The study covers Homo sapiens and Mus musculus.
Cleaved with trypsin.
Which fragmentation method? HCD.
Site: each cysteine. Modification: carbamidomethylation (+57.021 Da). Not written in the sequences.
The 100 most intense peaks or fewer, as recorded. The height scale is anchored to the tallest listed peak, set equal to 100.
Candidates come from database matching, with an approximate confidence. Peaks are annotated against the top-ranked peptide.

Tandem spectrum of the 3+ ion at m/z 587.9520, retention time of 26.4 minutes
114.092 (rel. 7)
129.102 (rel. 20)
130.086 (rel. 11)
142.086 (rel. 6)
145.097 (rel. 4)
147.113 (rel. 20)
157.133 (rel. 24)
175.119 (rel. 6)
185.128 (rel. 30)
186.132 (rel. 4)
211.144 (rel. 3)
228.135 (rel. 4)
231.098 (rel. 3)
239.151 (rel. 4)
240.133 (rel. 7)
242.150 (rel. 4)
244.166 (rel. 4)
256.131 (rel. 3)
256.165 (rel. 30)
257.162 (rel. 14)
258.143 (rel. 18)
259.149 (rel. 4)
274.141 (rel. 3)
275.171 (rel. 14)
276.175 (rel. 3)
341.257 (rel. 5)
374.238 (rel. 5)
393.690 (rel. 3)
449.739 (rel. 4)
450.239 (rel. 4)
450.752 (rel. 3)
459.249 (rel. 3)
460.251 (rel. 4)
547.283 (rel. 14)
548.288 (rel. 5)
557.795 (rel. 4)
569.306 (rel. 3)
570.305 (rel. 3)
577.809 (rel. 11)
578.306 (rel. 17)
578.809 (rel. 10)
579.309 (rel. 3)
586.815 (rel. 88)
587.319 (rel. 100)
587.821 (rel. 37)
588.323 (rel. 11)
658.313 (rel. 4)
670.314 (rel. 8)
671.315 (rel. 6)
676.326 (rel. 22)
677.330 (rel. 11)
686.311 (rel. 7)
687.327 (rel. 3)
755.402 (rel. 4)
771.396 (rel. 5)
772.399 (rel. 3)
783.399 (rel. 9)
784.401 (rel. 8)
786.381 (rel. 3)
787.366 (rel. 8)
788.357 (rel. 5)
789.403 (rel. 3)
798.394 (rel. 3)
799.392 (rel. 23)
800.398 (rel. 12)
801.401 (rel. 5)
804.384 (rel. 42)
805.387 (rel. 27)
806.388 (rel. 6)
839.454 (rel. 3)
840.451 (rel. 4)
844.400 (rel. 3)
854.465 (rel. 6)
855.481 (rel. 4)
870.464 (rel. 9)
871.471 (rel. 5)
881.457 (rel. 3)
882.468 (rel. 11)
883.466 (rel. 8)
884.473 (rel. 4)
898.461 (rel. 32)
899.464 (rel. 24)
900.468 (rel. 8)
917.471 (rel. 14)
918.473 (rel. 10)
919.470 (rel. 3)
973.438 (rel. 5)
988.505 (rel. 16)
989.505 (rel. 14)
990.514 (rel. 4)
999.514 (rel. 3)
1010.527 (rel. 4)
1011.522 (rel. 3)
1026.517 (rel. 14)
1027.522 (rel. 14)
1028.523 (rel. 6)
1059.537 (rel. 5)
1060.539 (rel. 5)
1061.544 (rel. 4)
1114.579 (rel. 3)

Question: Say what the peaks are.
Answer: y5 (676.326), y1 (147.113), y1-H2O (129.102), y4 (547.283), y1-NH3 (130.086), y5+i (677.330), b8 (973.438), y4+i (548.288), y6-H2O (771.396), b2 (228.135), y5-H2O (658.313), b7 (844.400), y6-H2O+i (772.399), y4²⁺ (274.141), y6 (789.403)

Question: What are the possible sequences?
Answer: QVREMEAELEDERK
Reliability: 98%
Further peaks fit a co-eluting peptide: LAAIQESGVER/2 at m/z 586.82, with y1 (175.119), b2 (185.128), b3 (256.165), y4 (460.251), y7 (804.384), y8 (917.471), y9 (988.505), y10 (1059.537)